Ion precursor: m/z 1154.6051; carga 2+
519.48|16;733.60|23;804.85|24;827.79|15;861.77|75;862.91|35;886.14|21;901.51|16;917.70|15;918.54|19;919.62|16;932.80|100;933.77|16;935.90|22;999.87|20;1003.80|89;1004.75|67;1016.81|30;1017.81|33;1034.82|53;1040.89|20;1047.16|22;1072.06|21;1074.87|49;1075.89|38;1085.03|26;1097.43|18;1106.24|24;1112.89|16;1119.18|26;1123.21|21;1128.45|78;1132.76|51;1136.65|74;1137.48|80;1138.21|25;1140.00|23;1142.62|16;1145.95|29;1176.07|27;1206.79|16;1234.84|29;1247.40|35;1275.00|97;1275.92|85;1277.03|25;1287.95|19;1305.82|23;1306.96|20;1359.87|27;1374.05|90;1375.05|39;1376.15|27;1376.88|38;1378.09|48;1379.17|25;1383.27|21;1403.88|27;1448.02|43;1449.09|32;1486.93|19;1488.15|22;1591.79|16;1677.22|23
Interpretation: QATTETW[+3.9949]LVEAAAAGATILTGTK
Posterior probability: 85%
Modifications: oxidation to kynurenine on W7
Chemical formula: C100H166N26O36
Calculated mass: 2307.1958 Da
Precursor mass error: -0.1 ppm
Backbone bonds with an ion: 10 of 22
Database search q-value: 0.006
Measured neutral mass: 2307.196 Da
Fragment annotation:
519.48|16 (y5);733.60|23 (y7);804.85|24 (y8);827.79|15 (?);861.77|75 (y9);862.91|35 (y9 iso1);886.14|21 (?);901.51|16 (?);917.70|15 (b8-H2O);918.54|19 (?);919.62|16 (?);932.80|100 (y10);933.77|16 (y10 iso1);935.90|22 (?);999.87|20 (?);1003.80|89 (y11);1004.75|67 (y11 iso1);1016.81|30 (b9-H2O);1017.81|33 (b9-NH3);1034.82|53 (b9);1040.89|20 (?);1047.16|22 (?);1072.06|21 (?);1074.87|49 (y12);1075.89|38 (y12 iso1);1085.03|26 (?);1097.43|18 (?);1106.24|24 (?);1112.89|16 (?);1119.18|26 (?);1123.21|21 (?);1128.45|78 (?);1132.76|51 (?);1136.65|74 (?);1137.48|80 (?);1138.21|25 (?);1140.00|23 (?);1142.62|16 (?);1145.95|29 (?);1176.07|27 (?);1206.79|16 (?);1234.84|29 (b11);1247.40|35 (?);1275.00|97 (y14);1275.92|85 (y14 iso1);1277.03|25 (?);1287.95|19 (b12-H2O);1305.82|23 (b12);1306.96|20 (b12 iso1);1359.87|27 (b13-NH3);1374.05|90 (y15);1375.05|39 (y15 iso1);1376.15|27 (?);1376.88|38 (b13);1378.09|48 (?);1379.17|25 (?);1383.27|21 (?);1403.88|27 (?);1448.02|43 (b14);1449.09|32 (b14 iso1);1486.93|19 (b15-H2O);1488.15|22 (?);1591.79|16 (?);1677.22|23 (y17)

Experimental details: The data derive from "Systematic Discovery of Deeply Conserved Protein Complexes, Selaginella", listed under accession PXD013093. The biological source of the sample is Selaginella moellendorffii. Enzyme: trypsin. The instrument in this experiment was Orbitrap Fusion Lumos. MS2 resolution: low (0.5 m/z tolerance).